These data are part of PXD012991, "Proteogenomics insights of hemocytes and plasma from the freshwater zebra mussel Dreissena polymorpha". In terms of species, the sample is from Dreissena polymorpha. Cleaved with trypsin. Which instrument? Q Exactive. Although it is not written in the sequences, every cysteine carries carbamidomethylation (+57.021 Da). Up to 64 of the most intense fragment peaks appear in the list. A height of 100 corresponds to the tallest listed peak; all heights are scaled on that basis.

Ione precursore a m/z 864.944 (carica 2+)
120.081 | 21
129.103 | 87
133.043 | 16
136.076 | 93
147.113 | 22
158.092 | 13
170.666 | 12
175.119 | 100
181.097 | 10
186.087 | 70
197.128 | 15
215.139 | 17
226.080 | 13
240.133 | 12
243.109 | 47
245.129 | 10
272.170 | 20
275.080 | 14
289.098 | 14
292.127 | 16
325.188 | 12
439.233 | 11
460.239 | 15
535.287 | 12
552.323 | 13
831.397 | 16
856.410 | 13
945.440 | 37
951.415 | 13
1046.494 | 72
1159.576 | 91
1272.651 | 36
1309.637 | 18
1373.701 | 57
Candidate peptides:
  NAGLTILTNANVNEER, probability 99%
Elemental formula: C71H121N23O27 | Calculated mass: 1727.8802 Da | Neutral mass: 1727.873 Da | Order not fixed by the main ion series: N1-A2, A10-E15
Annotation:
158.092,a2
175.119,y1
186.087,b2
197.128,int LT-H2O
215.139,int LT
226.080,b3-NH3
243.109,b3
439.233,b5-H2O
831.397,y7
945.440,y8
1046.494,y9
1159.576,y10
1272.651,y11
1373.701,y12